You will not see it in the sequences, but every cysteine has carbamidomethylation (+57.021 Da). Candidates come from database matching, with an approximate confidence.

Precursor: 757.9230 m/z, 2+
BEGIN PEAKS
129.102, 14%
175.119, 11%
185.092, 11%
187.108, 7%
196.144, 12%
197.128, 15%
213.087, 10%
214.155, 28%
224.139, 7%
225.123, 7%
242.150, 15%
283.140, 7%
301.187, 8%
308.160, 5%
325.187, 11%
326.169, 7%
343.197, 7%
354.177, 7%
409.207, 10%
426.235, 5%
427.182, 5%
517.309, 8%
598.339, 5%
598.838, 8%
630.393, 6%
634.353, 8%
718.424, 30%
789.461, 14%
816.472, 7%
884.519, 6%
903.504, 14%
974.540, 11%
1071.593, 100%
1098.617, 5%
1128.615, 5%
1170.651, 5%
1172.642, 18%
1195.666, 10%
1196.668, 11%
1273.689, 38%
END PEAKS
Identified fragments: {"y1 +R": 175.119, "y6": 718.424, "y7 +A": 789.461, "y8 +N": 903.504, "y9 +A": 974.540, "y10 +P": 1071.593, "y11 +T": 1172.642, "y12 +T": 1273.689, "b2 +QL": 242.150, "b3 +T": 343.197, "b2-H2O": 224.139, "b2-NH3": 225.123, "b3-H2O": 325.187, "b3-NH3": 326.169, "b4-H2O": 426.235, "a2": 214.155, "internal PAN": 283.140, "internal PANA": 354.177}
Peptide candidates:
#1 QLTTPANAPIGLYR (confidence 99%)
Modifications: none
Monoisotopic mass: 1513.8253 Da
Matched intensity: 65%
From protein: Protein-glutamine gamma-glutamyltransferase 2 (TGM2, P21980)
Species: Homo sapiens
Observed mass: 1513.831 Da
Residues the ladder does not order: Q1-L2, P9-Y13

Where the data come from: Organism: Homo sapiens. The sample: clinical group: histologically normal; time: adult; material: gallbladder; extract: basic reversed-phase peptide fractionation; method: basic reversed-phase fractionation, LTQ Orbitrap Elite; fraction: 13. Fragmentation = HCD.